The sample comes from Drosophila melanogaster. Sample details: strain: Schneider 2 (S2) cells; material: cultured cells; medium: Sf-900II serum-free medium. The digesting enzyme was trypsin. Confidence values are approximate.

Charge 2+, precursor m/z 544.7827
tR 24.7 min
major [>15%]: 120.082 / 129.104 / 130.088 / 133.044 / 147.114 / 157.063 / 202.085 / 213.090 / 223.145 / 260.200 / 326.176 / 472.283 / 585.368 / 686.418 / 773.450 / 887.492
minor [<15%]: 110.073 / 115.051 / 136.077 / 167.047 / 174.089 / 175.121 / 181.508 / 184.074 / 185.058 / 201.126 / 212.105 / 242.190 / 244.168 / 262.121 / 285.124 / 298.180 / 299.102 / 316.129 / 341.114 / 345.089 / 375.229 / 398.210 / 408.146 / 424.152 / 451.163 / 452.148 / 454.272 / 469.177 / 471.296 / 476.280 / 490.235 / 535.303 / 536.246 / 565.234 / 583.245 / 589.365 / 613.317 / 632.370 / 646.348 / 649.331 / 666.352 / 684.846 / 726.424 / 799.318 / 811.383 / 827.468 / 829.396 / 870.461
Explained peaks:
147.114 y1
260.200 y2
375.229 y3
472.283 y4
585.368 y5
686.418 y6
773.450 y7
887.492 y8
202.085 b2
316.129 b3
129.104 y1-H2O
130.088 y1-NH3
242.190 y2-H2O
454.272 y4-H2O
870.461 y8-NH3
184.074 b2-H2O
185.058 b2-NH3
299.102 b3-NH3
174.089 a2
213.090 internal PD
326.176 internal LPD
Shortlist:
1. SNNSTLPDIK | 99%
Monoisotopic mass: 1087.5510 Da
Mass error: -0.1 ppm
Share of listed intensity explained: 60%
Bond coverage: 8 of 9
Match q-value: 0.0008
Protein match: Nucleolar protein 12 (vito, Q8SWS7)
Organism: Drosophila melanogaster
Neutral mass: 1087.551 Da